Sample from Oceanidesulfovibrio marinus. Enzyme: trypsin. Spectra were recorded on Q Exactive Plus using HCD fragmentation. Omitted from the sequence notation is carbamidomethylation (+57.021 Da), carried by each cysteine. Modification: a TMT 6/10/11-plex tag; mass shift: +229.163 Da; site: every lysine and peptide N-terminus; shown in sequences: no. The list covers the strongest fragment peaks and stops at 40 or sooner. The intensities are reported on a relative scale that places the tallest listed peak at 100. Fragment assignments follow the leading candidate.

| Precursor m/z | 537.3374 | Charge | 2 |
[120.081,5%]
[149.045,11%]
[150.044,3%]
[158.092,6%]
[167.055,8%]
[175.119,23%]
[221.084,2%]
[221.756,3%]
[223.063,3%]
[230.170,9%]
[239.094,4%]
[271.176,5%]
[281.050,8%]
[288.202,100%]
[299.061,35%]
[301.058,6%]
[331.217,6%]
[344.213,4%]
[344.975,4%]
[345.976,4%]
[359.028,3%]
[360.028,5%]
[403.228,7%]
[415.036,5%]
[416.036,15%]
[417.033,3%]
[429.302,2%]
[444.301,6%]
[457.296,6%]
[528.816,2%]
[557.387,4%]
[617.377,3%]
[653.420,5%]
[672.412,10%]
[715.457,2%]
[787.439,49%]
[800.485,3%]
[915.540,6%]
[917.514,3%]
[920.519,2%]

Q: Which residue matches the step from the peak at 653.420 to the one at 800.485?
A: Delta = 147.065; match: phenylalanine (F) (residue mass 147.068).

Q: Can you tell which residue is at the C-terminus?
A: Arginine, R.

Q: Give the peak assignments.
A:
175.119	y1
617.377	y5
344.213	b1
457.296	b2
653.420	b4
800.485	b5
158.092	y1-17
429.302	a2
120.081	F immonium
230.170	whole tag

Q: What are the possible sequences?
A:
  NIPVFVR - near certain, 98%

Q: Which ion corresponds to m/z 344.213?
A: The identity of the m/z 344.213 peak is b1: the first residue (N), charge 1+.